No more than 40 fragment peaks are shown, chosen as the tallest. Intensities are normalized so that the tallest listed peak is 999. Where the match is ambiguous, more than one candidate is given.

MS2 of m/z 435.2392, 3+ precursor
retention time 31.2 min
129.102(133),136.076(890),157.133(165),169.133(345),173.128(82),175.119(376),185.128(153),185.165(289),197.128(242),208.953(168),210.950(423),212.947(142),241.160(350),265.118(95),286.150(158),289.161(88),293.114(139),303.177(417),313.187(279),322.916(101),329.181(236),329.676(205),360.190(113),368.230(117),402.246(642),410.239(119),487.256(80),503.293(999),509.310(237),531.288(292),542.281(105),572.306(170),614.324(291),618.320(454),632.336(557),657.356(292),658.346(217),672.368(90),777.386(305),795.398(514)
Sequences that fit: {"LAQPVYETVQR": "near certain, 99%"}
Mods: none; Chemical formula: C58H94N16O18; Theoretical neutral mass: 1302.6932 Da; Taxon: Homo sapiens; Observed mass: 1302.696 Da
Fragment matches: 503.29 is y4, 136.08 is imm(Y), 402.25 is y3, 632.34 is y5, 795.40 is y6, 303.18 is y2, 175.12 is y1, 169.13 is int(PV-CO), 777.39 is y6-H2O, 614.32 is y5-H2O, 313.19 is b3, 197.13 is int(PV), 509.31 is b5, 329.18 is int(TVQ), 157.13 is a2, 286.15 is y2-NH3, 185.13 is b2, 293.11 is int(YE), 410.24 is b4, 360.19 is int(PVY), 265.12 is int(YE-CO), 672.37 is b6, 487.26 is y8-H2O++

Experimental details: The biological source of the sample is Homo sapiens. Digest: trypsin. Peptides were fragmented with HCD.